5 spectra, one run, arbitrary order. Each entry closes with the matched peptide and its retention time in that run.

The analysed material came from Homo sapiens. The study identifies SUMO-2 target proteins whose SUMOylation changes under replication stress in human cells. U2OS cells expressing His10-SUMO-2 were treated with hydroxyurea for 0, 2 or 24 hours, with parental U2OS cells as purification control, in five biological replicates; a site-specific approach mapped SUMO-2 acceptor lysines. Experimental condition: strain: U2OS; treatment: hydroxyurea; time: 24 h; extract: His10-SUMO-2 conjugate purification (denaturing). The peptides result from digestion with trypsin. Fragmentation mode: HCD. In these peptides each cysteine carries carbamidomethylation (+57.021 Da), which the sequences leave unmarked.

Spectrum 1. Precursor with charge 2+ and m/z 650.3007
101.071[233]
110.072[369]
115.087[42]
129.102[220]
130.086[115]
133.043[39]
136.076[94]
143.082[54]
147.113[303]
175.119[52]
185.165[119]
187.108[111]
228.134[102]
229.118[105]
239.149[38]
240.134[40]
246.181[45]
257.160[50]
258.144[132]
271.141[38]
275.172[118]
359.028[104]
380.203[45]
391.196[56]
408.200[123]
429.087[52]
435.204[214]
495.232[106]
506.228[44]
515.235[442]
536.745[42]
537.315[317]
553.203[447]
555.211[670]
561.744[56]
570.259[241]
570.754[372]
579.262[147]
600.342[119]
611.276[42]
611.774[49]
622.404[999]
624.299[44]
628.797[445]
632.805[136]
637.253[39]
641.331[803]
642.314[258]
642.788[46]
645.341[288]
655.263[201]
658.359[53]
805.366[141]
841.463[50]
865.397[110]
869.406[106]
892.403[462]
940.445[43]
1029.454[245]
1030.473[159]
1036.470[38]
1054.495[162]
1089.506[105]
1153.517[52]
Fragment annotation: 147.113 is y1 +K, 275.172 is y2 +Q, 435.204 is y3 +C, 645.341 is y5 +PI, 805.366 is y6 +C, 892.403 is y7 +S, 1029.454 is y8 +H, 515.235 is y8(2+), 579.262 is y9(2+) +Q, 143.082 is b1 +[+43.0058]-V, 271.141 is b2 +Q, 408.200 is b3 +H, 495.232 is b4 +S, 655.263 is b5 +C, 865.397 is b7 +PI, 129.102 is y1-18, 130.086 is y1-17, 257.160 is y2-18, 258.144 is y2-17, 506.228 is y8-18(2+), 570.259 is y9-18(2+), 570.754 is y9-17(2+), 637.253 is b5-18, 115.087 is a1, 380.203 is a3, 101.071 is Imm-Q, 110.072 is Imm-H, 133.043 is Imm-C(cam)
Proposed peptides:
1. [+43.0058]-VQHSCPICQK: 99%
RT: 23.8 min

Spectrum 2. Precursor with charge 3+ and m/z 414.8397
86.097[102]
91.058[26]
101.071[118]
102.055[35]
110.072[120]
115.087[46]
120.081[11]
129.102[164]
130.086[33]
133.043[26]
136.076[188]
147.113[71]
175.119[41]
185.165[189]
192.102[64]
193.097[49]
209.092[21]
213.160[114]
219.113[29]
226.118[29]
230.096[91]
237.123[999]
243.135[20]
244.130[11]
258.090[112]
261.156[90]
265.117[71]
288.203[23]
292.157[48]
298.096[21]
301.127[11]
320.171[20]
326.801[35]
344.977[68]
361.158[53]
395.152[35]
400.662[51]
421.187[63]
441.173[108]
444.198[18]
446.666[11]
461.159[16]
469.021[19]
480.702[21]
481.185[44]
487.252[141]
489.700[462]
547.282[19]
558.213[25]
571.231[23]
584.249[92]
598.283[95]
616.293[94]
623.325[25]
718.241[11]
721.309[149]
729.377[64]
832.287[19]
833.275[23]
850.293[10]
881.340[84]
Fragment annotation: 147.113 is y1 +K, 261.156 is y2 +N, 421.187 is y3 +C, 584.249 is y4 +Y, 721.309 is y5 +H, 361.158 is y5(2+), 881.340 is y6 +C, 441.173 is y6(2+), 489.700 is y7(2+) +P, 326.801 is y7(3+), 571.231 is y8(2+) +Y, 265.117 is b2 +TY, 129.102 is y1-18, 130.086 is y1-17, 244.130 is y2-17, 481.185 is y7-17(2+), 237.123 is a2, 230.096 is internal PC-28, 258.090 is internal PC, 298.096 is internal CH, 301.127 is internal HY, 395.152 is internal PCH, 461.159 is internal CHY, 558.213 is internal YPCH, 718.241 is internal PCHYC, 832.287 is internal PCHYCN, 110.072 is Imm-H, 133.043 is Imm-C(cam), 136.076 is Imm-Y
Proposed peptides:
1. TYPCHYCNK: 99%
RT: 11.4 min

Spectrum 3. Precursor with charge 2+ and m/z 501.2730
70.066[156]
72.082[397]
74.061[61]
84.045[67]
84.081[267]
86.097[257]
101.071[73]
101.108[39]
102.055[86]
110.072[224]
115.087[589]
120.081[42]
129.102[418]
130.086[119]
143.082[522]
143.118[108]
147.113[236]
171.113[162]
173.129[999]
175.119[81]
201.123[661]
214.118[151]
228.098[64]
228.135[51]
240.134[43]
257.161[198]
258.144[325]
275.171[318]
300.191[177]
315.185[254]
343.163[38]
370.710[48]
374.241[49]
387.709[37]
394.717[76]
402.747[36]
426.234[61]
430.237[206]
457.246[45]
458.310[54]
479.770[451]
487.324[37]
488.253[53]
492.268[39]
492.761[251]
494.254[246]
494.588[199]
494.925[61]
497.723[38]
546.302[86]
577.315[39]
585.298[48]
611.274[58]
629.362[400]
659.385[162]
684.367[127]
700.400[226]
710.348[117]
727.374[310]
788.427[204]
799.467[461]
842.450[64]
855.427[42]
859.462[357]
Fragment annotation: 147.113 is y1 +K, 275.171 is y2 +Q, 546.302 is y4 +RD, 659.385 is y5 +I, 788.427 is y6 +E, 394.717 is y6(2+), 859.462 is y7 +A, 430.237 is y7(2+), 143.082 is b1 +[+43.0058]-V, 214.118 is b2 +A, 343.163 is b3 +E, 727.374 is b6 +IRD, 855.427 is b7 +Q, 129.102 is y1-18, 130.086 is y1-17, 257.161 is y2-18, 258.144 is y2-17, 710.348 is b6-17, 115.087 is a1, 492.268 is precursor-18(2+), 492.761 is precursor-17(2+), 72.082 is Imm-V, 84.045 is Imm-E-18, 84.081 is Imm-K-17, 86.097 is Imm-L/I, 101.071 is Imm-Q, 101.108 is Imm-K, 102.055 is Imm-E
Proposed peptides:
1. [+43.0058]-VAEIRDQK: 99%
RT: 27.5 min

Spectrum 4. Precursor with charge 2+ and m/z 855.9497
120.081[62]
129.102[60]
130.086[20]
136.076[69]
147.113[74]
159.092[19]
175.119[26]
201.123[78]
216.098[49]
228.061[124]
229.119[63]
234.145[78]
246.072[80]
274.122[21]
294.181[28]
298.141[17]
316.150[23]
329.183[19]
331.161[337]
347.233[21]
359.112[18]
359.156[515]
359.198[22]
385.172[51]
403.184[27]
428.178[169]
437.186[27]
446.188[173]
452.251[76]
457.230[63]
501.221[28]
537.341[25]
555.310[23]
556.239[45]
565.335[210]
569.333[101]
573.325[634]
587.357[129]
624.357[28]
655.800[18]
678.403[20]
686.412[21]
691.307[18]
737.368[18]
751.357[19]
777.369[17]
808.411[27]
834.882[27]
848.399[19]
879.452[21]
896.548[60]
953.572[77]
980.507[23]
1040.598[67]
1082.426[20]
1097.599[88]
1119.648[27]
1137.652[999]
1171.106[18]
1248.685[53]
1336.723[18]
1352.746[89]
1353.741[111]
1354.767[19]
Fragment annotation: 147.113 is y1 +K, 234.145 is y2 +S, 347.233 is y3 +L, 573.325 is y5 +PE, 686.412 is y6 +L, 896.548 is y8 +PL, 953.572 is y9 +G, 1040.598 is y10 +S, 1137.652 is y11 +P, 569.333 is y11(2+), 1352.746 is y13 +SQ, 246.072 is b2 +[+43.0058]-SD, 359.156 is b3 +I, 446.188 is b4 +S, 129.102 is y1-18, 130.086 is y1-17, 555.310 is y5-18, 1119.648 is y11-18, 1248.685 is y12-17, 624.357 is y12-18(2+), 228.061 is b2-18, 428.178 is b4-18, 556.239 is b5-18, 331.161 is a3, 201.123 is internal IS, 216.098 is internal SQ, 229.119 is internal DI, 298.141 is internal DIS-18, 316.150 is internal DIS, 329.183 is internal ISQ, 452.251 is internal PSGPL, 565.335 is internal PSGPLL, 1353.741 is y13+i
Proposed peptides:
1. [+43.0058]-SDISQPSGPLLPELSK: 99%
RT: 90.1 min

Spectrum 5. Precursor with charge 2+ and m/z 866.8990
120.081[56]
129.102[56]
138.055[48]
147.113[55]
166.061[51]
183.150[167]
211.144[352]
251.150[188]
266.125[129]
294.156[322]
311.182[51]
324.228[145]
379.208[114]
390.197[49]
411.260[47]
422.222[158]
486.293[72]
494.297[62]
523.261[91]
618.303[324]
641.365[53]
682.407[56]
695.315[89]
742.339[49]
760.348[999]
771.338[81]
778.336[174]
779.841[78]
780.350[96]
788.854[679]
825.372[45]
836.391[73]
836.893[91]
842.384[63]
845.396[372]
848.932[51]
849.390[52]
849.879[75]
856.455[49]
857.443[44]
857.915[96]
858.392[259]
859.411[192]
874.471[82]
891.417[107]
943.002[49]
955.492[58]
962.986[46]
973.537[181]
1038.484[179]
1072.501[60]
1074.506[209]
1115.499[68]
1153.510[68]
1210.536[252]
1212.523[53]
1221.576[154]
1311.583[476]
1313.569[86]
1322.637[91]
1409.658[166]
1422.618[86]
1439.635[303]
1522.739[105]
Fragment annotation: 618.303 is y5, 778.336 is y6 +C, 891.417 is y7 +L, 1038.484 is y8 +F, 1153.510 is y9 +D, 1210.536 is y10 +G, 1311.583 is y11 +T, 1439.635 is y12 +Q, 788.854 is y13(2+) +H, 294.156 is b2 +[+43.0058]-IH, 422.222 is b3 +Q, 523.261 is b4 +T, 695.315 is b6 +GD, 842.384 is b7 +F, 1115.499 is b9 +LC, 779.841 is b13(2+), 1422.618 is y12-17, 780.350 is y13-17(2+), 771.338 is b13-17(2+), 129.102 is a1, 858.392 is precursor-17(2+), 266.125 is internal HQ, 120.081 is Imm-F
Proposed peptides:
1. [+43.0058]-IHQTGDFLCPVCSR: 99%
RT: 71.5 min